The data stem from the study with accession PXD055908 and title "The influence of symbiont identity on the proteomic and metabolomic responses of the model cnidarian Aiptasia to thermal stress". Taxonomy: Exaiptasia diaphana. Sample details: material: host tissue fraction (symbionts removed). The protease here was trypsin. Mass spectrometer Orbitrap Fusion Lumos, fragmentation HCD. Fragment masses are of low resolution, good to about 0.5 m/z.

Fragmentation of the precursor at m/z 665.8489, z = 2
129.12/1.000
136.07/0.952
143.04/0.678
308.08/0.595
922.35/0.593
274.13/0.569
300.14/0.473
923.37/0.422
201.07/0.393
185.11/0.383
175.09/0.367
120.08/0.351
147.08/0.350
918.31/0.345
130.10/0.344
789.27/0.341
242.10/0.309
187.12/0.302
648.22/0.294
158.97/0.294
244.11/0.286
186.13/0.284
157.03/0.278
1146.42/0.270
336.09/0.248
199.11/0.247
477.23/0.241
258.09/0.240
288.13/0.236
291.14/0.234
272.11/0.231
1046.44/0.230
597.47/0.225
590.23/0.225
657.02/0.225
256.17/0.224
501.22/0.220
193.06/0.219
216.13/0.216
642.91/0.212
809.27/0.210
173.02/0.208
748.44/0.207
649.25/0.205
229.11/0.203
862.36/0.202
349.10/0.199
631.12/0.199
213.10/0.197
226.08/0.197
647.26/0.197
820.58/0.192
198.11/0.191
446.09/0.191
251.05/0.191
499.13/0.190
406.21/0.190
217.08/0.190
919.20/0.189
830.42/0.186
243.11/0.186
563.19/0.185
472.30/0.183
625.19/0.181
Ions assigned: 129.12 is y1-H2O | 147.08 is y1 | 157.03 is a2 | 185.11 is b2 | 216.13 is y2-H2O | 272.11 is a3 | 300.14 is b3 | 406.21 is y3 | 477.23 is y4 | 590.23 is y5 | 657.02 is parent-H2O++ | 789.27 is y7 | 918.31 is y8 | 919.20 is y8 M+1 | 1146.42 is y10
Best candidate: IADLEAQLAD[Carbamidomethyl]SK [70%]
Measured neutral mass: 1329.683 Da